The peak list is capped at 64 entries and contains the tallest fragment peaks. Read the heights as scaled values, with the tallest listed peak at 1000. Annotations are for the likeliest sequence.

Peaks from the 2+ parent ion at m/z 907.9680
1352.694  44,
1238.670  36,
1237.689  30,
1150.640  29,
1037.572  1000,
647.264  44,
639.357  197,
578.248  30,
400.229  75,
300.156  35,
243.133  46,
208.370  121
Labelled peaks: 400.229 (y4) | 639.357 (y7 +PAA) | 1037.572 (y11) | 1150.640 (y12 +I) | 1237.689 (y13 +S) | 243.133 (b2 +LE) | 300.156 (b3 +G) | 578.248 (b5 +YD) | 647.264 (b6-H2O)
Possible sequences: {"LEGYDSIPSTLPAAPAGR": 0.90}
PTMs: none | Chemical formula: C80H127N21O27 | Calculated monoisotopic mass: 1813.9210 Da | Error: +0.2 ppm | Bond coverage: 7 of 17 | Species: Amycolatopsis mediterranei | Neutral mass: 1813.921 Da | Residues the ladder does not order: L1-E2, Y4-D5, P8-L11, P12-A14, P15-R18

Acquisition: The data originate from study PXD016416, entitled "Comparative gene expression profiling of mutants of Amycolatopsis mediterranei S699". Source organism: Amycolatopsis mediterranei S699. Recorded for this sample: material: cells. The digesting enzyme was trypsin. Instrument: Q Exactive.